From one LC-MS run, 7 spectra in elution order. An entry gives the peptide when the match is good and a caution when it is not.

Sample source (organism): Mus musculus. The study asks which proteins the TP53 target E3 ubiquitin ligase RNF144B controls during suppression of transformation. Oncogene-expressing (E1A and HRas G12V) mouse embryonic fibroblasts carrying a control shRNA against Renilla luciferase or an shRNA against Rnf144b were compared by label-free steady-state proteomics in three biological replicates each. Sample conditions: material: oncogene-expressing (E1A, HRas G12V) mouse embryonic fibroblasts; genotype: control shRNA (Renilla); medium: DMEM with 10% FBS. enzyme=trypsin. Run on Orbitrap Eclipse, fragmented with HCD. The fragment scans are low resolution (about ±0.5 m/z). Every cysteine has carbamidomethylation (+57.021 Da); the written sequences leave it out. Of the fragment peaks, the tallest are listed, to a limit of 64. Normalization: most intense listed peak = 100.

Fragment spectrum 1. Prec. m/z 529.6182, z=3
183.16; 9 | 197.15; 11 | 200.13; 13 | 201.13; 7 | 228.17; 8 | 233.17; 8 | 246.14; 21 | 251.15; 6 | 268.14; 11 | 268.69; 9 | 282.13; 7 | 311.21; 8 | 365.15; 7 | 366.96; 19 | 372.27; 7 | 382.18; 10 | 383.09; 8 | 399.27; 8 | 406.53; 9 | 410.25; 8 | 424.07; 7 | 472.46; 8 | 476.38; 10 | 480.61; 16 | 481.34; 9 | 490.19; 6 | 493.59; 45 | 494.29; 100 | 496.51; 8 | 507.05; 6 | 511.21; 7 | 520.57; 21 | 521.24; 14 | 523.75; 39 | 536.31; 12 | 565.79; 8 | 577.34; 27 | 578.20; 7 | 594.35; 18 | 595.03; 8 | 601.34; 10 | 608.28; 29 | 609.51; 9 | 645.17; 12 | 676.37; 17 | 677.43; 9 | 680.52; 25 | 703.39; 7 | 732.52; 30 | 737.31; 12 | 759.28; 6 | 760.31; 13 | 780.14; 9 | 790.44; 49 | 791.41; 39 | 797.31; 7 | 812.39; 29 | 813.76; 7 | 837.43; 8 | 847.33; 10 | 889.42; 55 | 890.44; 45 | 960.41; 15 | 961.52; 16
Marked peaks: precursor-H2O 3+ = 523.75, y6 = 732.52, y13 2+ = 680.52, y6 2+ = 366.96, y11 2+ = 594.35, y8 2+ = 480.61, y8 = 960.41, a2 or y3 2+ = 200.13, y12 2+ = 645.17, y4 = 536.31, y7 = 847.33, b4-H2O or y3-NH3 = 382.18, y4 2+ = 268.69, y3 = 399.27, b9-H2O = 837.43, b2 = 228.17, y10 2+ = 565.79, b3-NH3 = 282.13, y7 2+ = 424.07
Peptide candidates:
- QVATGGIIDPVHSHR [99%]
Molecular formula: C68H111N23O21
Calculated mass: 1585.8325 Da
Error: +0.2 ppm
Cleavages seen: 9 of 14
Observed mass: 1585.833 Da
Order not fixed by the main ion series: Q1-V2, G6-I7, P10-V11, S13-R15

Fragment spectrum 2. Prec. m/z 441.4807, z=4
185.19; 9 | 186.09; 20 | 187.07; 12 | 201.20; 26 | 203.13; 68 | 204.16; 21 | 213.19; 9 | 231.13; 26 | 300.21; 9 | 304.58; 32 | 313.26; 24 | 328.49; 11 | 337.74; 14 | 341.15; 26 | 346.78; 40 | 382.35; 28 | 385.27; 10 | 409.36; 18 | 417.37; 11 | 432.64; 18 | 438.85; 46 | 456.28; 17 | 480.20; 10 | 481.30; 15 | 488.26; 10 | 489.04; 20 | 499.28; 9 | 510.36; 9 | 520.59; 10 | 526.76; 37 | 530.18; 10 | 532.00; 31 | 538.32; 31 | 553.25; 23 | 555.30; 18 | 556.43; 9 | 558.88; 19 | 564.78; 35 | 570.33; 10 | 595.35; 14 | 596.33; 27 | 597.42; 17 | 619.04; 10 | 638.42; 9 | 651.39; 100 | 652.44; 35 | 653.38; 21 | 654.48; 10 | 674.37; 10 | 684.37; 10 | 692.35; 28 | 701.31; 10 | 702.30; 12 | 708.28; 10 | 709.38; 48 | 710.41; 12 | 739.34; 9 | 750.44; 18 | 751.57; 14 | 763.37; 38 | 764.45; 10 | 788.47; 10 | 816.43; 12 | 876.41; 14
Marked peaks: y8 2+ = 438.85, y6 2+ = 346.78, y7 = 763.37, y15 3+ = 564.78, y10 2+ = 532.00, y6 = 692.35, y7 2+ = 382.35, y3 = 341.15, b5-NH3 = 553.25, y5 = 555.30, y4 or b4 = 456.28, y8 = 876.41, b7 = 788.47, b5 = 570.33, y7 13C = 764.45, y9 2+ = 488.26, y6-H2O = 674.37, b6 = 701.31, b3 = 300.21, y5 13C = 556.43
Peptide candidates:
- AN[+0.9840]IRNMSVIAHVDHGK [70%]
- ANIR[+0.9840]NMSVIAHVDHGK [15%]
- ANIRN[+0.9840]MSVIAHVDHGK [15%]
Same sequence; the site is what is uncertain.
Observed mass: 1761.894 Da

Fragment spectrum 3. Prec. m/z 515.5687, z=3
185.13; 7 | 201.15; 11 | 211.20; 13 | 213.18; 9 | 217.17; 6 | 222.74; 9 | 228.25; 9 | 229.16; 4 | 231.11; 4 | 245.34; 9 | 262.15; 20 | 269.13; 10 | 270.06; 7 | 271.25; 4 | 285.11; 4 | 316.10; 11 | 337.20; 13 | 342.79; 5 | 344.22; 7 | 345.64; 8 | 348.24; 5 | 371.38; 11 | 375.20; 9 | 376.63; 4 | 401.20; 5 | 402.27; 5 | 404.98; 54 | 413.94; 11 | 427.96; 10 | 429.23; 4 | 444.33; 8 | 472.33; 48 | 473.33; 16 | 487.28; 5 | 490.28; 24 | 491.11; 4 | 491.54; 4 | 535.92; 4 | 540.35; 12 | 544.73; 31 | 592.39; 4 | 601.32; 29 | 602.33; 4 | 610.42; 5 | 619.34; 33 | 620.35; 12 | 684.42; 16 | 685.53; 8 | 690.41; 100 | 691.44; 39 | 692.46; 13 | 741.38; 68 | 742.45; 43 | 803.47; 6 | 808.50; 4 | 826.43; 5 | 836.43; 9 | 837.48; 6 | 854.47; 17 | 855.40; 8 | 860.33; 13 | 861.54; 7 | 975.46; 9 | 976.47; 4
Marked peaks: nothing assigned
Peptide candidates: not identified
Observed mass: 1543.684 Da

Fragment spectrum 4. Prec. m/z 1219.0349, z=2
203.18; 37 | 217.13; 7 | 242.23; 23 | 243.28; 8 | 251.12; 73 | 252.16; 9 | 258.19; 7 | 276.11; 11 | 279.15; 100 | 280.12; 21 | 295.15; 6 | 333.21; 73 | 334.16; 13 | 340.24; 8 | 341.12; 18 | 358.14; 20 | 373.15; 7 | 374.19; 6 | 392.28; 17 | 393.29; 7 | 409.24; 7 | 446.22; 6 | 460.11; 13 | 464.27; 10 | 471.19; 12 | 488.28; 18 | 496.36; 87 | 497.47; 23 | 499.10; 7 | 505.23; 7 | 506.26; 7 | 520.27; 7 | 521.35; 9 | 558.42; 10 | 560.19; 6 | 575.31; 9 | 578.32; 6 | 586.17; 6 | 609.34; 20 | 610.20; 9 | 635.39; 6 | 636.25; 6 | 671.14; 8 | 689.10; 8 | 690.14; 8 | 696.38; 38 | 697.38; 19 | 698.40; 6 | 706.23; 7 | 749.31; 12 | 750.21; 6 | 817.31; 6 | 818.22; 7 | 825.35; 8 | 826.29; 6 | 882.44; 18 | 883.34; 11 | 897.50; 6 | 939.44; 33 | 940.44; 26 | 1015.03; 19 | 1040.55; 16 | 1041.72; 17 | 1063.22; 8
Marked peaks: b2 = 279.15, y4 = 496.36, a2 = 251.12, y3 = 333.21, y6 = 696.38, y9 = 939.44, y4 13C = 497.47, y5 = 609.34, y6 13C = 697.38, y8 = 882.44, b3 = 392.28, y10 = 1040.55, b7 = 749.31, y8 13C = 883.34, y2 = 276.11, y5 13C = 610.20, y7 = 825.35, y2-H2O = 258.19, b4 = 520.27, b7 13C = 750.21, b5-NH3 = 560.19
Peptide candidates:
- FMIQGGDFSNQN[+0.9840]GTGGESIYGEK [50%]
- FMIQ[+0.9840]GGDFSNQNGTGGESIYGEK [25%]
- FMIQGGDFSN[+0.9840]QNGTGGESIYGEK [20%]
Same sequence; the site is what is uncertain.
Observed mass: 2436.055 Da

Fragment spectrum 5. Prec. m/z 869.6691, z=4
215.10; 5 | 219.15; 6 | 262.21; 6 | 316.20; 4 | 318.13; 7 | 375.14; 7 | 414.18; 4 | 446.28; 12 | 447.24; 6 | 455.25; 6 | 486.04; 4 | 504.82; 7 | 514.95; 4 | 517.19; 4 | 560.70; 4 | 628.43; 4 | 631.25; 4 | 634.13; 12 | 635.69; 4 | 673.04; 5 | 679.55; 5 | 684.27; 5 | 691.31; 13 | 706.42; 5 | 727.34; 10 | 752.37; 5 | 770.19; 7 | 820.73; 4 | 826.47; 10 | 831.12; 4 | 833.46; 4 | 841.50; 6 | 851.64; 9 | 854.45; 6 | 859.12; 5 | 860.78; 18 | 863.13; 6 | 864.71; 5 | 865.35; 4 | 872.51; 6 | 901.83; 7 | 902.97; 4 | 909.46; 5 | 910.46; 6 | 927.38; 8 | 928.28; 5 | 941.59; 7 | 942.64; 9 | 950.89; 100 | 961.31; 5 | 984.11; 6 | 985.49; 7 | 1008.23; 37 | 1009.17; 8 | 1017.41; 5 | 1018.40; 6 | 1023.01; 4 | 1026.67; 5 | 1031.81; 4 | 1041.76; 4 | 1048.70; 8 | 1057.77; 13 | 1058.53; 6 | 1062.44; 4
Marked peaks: y17 2+ = 950.89, y18 2+ = 1008.23, y19 2+ = 1057.77, y17 3+ = 634.13, b8 = 826.47, b7 = 727.34, b9 = 927.38, y8 = 910.46, b9 13C = 928.28
Peptide candidates:
- VPSSCPVVTVDGYVDPSGGDRFCLGQLSNVHR via the M+1 peak [90%]
Molecular formula: C148H232N44O49S2
Calculated mass: 3473.6456 Da
Cleavages seen: 7 of 31
Observed mass: 3474.647 Da (M+1 peak)
Order not fixed by the main ion series: V1-V7, V10-Y13, P16-L24, G25-R32

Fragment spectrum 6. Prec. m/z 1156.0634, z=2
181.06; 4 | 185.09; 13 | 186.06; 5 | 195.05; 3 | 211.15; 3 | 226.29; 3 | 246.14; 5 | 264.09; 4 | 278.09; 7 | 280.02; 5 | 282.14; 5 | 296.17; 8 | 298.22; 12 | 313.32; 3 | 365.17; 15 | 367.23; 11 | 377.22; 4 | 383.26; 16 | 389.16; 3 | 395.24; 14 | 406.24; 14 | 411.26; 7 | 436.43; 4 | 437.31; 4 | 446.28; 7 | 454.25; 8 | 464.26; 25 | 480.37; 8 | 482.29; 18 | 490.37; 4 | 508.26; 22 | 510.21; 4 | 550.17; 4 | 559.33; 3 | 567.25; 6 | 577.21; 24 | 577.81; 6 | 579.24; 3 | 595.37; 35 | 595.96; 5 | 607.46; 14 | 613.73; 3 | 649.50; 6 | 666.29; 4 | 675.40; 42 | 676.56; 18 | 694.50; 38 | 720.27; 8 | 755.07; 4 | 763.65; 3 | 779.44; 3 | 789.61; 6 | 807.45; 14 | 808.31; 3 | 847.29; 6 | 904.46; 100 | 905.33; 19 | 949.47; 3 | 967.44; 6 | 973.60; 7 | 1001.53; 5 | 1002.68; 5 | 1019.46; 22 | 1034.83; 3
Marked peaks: y9 = 904.46, y6 = 675.40, b7 = 694.50, b6 = 595.37, b5-H2O = 464.26, y10 = 1019.46, y9 13C = 905.33, b5 = 482.29, y6 13C = 676.56, b4 = 383.26, b4-H2O = 365.17, b8 = 807.45, y3 = 406.24, b2 = 185.09, a5 = 454.25, b8-H2O = 789.61, y2 = 246.14, y10-H2O = 1001.53, b3 = 282.14, b3-H2O = 264.09, b9-H2O = 949.47, b8 13C = 808.31, y3-NH3 = 389.16, a8 = 779.44
Peptide candidates:
- SPPTVLVICGPGNN[+0.9840]GGDGLVCAR [90%]
Molecular formula: C96H159N29O33S2
Calculated mass: 2310.1097 Da
Error: +1.1 ppm
Cleavages seen: 12 of 22
Observed mass: 2310.112 Da
Order not fixed by the main ion series: S1-P2, C9-N13, G15-D17, G18-V20, A22-R23

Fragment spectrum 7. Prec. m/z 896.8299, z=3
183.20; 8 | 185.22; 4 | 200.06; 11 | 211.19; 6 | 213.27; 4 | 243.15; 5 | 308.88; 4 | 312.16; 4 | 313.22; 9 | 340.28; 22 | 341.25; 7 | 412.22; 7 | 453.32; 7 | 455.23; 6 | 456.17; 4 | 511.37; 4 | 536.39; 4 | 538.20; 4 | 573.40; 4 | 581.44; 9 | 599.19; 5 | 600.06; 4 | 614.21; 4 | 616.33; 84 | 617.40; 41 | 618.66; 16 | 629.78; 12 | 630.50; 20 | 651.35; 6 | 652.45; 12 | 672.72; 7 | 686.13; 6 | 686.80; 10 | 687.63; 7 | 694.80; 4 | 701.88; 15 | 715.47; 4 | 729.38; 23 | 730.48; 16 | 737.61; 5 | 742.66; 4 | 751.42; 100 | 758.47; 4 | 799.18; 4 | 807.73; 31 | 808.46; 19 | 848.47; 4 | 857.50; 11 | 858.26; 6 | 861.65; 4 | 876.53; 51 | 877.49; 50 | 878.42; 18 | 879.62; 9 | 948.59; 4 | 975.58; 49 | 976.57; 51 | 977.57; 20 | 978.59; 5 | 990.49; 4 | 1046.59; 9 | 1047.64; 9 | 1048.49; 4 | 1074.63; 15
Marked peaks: nothing assigned
Peptide candidates: no confident match
Observed mass: 2687.468 Da